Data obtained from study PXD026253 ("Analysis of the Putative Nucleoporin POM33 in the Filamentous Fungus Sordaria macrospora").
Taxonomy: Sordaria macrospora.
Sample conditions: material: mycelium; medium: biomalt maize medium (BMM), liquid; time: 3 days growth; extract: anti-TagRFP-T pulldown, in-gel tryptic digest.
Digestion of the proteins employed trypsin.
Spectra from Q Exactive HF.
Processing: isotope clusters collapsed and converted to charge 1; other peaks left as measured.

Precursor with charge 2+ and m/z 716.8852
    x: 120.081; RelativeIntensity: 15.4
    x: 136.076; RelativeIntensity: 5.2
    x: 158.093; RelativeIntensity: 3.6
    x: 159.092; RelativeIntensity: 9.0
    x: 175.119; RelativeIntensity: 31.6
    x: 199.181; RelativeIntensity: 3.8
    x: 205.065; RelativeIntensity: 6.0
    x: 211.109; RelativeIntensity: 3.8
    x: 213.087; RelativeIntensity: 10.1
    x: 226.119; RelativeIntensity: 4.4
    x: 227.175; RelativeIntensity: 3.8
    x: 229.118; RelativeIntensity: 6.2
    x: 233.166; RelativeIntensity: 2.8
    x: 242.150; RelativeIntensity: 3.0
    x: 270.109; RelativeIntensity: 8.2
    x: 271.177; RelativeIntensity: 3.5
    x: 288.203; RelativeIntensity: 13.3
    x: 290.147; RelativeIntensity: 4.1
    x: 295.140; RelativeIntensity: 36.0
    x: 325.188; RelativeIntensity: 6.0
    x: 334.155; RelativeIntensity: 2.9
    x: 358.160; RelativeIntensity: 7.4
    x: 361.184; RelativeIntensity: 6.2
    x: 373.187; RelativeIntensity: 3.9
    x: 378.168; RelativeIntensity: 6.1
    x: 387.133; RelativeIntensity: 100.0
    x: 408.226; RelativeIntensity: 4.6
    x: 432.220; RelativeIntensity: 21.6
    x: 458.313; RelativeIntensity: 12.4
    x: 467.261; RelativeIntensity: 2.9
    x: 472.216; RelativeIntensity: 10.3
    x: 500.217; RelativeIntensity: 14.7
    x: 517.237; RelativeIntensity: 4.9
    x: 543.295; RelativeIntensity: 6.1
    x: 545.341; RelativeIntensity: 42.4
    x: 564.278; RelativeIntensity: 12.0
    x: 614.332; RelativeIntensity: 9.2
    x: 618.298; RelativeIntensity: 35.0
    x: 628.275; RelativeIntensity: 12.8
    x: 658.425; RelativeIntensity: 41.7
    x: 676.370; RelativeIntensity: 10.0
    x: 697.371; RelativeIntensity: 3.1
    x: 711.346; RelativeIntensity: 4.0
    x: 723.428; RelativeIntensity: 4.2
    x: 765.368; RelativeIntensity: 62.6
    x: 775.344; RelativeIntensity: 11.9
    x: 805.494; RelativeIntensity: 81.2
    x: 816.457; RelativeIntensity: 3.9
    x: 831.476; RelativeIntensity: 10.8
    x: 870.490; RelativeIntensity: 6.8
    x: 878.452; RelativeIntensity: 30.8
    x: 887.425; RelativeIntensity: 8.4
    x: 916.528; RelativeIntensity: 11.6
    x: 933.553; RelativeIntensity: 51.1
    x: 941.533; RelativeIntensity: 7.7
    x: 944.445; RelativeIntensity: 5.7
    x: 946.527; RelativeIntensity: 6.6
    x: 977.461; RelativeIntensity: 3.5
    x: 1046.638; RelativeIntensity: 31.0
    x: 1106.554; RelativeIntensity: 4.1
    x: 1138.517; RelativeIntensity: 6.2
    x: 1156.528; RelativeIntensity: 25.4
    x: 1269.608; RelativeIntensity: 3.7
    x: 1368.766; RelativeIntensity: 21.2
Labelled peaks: 175.12 y1 +R | 288.20 y2 +L | 458.31 y4 +GI | 545.34 y5 +S | 658.43 y6 +L | 805.49 y7 +F | 933.55 y8 +Q | 1046.64 y9 +L | 387.13 b4 | 500.22 b5 +L | 628.28 b6 +Q | 775.34 b7 +F | 158.09 y1-NH3 | 271.18 y2-NH3 | 916.53 y8-NH3 | 564.28 b6-CH4SO | 711.35 b7-CH4SO | 199.18 int(IL-CO) | 205.07 int(GM[Oxidation]) | 227.18 int(IL) | 242.15 int(LQ) | 120.08 imm. F
Call: [Gln->pyro-Glu]-QAGM[Oxidation]LQFLSGILR (0.99)
Modifications: cyclisation to pyroglutamate on the N-terminus and oxidation on M4; Molecular formula: C64H105N17O18S; Share of listed intensity explained: 54%; Bonds covered: 8 of 12; Precursor neutral mass: 1431.756 Da; Order not fixed by the main ion series: Q1-M4, G10-I11